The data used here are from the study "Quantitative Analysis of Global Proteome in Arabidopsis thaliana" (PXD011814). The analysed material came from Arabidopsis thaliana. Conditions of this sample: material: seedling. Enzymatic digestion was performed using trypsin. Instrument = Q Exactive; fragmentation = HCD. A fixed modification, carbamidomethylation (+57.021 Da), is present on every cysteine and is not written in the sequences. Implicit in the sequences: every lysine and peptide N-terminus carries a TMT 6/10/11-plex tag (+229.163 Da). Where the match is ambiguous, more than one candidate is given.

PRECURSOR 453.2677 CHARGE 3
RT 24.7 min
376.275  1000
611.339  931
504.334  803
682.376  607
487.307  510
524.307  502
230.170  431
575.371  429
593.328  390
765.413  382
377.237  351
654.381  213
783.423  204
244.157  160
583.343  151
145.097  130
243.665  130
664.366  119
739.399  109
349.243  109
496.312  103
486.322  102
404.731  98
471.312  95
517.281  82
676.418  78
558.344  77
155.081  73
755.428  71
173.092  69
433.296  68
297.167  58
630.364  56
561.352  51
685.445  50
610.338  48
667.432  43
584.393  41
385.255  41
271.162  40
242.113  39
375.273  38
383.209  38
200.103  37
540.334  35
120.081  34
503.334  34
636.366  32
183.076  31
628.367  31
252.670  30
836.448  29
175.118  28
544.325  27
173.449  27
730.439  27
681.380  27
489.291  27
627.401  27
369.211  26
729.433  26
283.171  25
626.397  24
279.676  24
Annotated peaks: 120.08 imm F, 145.10 internal AT-CO, 155.08 internal AT-H2O, 173.09 internal AT, 200.10 internal AQ, 230.17 tag ion, 244.16 y2-NH3^2, 252.67 y2^2, 279.68 y3-NH3^2, 349.24 a1, 376.28 y1, 377.24 b1, 486.32 y2-H2O, 487.31 y2-NH3, 496.31 a2, 504.33 y2, 524.31 b2, 558.34 y3-NH3, 575.37 y3, 583.34 a3, 593.33 b3-H2O, 611.34 b3, 654.38 a4, 664.37 b4-H2O, 676.42 y4, 682.38 b4, 755.43 a5, 765.41 b5-H2O, 783.42 b5, 836.45 b6-H2O
Best candidate: FFSATAQK - 99%
Theoretical neutral mass: 1356.7807 Da; Matched intensity: 84%; Cleavages seen: 7 of 7; Measured neutral mass: 1356.781 Da; Order not shown by the fragments: none
Looks chimeric with: AGLITIQGK/3 at m/z 453.63, with 433.30 y2, 471.31 b3, 561.35 y3, 584.39 b4, 685.45 b5